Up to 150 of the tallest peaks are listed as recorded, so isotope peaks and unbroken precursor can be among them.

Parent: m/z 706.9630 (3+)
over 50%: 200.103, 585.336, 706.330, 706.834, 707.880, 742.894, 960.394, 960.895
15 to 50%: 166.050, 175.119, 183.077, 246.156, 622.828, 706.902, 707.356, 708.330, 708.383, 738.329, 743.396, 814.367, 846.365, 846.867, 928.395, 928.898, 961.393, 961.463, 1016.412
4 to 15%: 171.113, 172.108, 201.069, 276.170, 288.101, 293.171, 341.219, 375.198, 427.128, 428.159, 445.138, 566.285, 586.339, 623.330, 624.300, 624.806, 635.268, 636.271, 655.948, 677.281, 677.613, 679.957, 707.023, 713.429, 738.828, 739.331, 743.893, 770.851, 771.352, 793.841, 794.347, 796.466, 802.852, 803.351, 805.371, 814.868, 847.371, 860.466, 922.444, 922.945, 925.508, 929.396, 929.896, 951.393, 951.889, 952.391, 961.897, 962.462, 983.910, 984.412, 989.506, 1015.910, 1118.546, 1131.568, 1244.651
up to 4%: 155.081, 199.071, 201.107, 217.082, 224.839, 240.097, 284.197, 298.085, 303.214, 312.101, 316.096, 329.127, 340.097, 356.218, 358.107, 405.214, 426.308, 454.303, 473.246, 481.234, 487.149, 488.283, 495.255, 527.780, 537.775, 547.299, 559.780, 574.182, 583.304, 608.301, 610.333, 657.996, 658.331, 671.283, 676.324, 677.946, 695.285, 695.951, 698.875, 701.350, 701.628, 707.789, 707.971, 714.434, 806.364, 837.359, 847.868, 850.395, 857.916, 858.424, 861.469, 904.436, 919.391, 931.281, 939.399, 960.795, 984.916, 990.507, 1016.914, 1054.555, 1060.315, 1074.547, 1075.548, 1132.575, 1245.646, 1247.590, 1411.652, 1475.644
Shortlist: {"AQC[+125.0477]SEC[+125.0477]EEEM[+15.9949]KPIEAR": "99%"}
Chemical formula: C85H135N23O34S3
Calculated monoisotopic mass: 2117.8704 Da
Matched intensity: 61%
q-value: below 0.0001
Precursor neutral mass: 2117.867 Da
Ions assigned:
175.119,y1
246.156,y2
375.198,y3
488.283,y4
585.336,y5
293.171,y5++
713.429,y6
860.466,y7
989.506,y8
495.255,y8++
1118.546,y9
559.780,y9++
1247.590,y10
624.300,y10++
1475.644,y11
738.329,y11++
802.852,y12++
846.365,y13++
960.394,y14++
200.103,b2
428.159,b3
796.466,y7-CH4SO
925.508,y8-CH4SO
1054.555,y9-CH4SO
527.780,y9-CH4SO++
1411.652,y11-CH4SO
706.330,y11-CH4SO++
770.851,y12-CH4SO++
793.841,y12-H2O++
814.367,y13-CH4SO++
837.359,y13-H2O++
928.395,y14-CH4SO++
951.393,y14-H2O++
1015.910,y15-NH3++
183.077,b2-NH3
172.108,a2
199.071,internal SE-H2O
217.082,internal SE
288.101,internal C[+125.0477]S-CO
298.085,internal C[+125.0477]S-H2O
316.096,internal C[+125.0477]S
340.097,internal EC[+125.0477]-H2O
358.107,internal EC[+125.0477]
427.128,internal C[+125.0477]SE-H2O
445.138,internal C[+125.0477]SE
487.149,internal EC[+125.0477]E
574.182,internal SEC[+125.0477]E
201.107,b2 isotope
586.339,y5 isotope
624.806,y10++ isotope
706.834,y11-CH4SO++ isotope
714.434,y6 isotope
738.828,y11++ isotope
739.331,y11++ 2nd isotope
771.352,y12-CH4SO++ isotope
794.347,y12-H2O++ isotope
803.351,y12++ isotope
814.868,y13-CH4SO++ isotope
846.867,y13++ isotope
847.371,y13++ 2nd isotope
847.868,y13++ 3rd isotope
861.469,y7 isotope
928.898,y14-CH4SO++ isotope
929.396,y14-CH4SO++ 2nd isotope
929.896,y14-CH4SO++ 3rd isotope
951.889,y14-H2O++ isotope
952.391,y14-H2O++ 2nd isotope
960.895,y14++ isotope
961.393,y14++ 2nd isotope
961.897,y14++ 3rd isotope
990.507,y8 isotope
1016.412,y15-NH3++ isotope
1016.914,y15-NH3++ 2nd isotope
Probable second peptide in the scan: AVIGIGVEEEDRK (2+), giving b2 171.113, b3 284.197, y2 303.214, b4 341.219, b5 454.303, y5 676.324, y6 805.371, y7 904.436, y8 961.463, y9 1074.547, y10 1131.568, y11 1244.651

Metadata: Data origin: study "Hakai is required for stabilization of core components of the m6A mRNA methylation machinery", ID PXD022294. Source organism: Drosophila melanogaster. The digest was prepared with trypsin. Recorded with HCD fragmentation (instrument: Q Exactive Plus).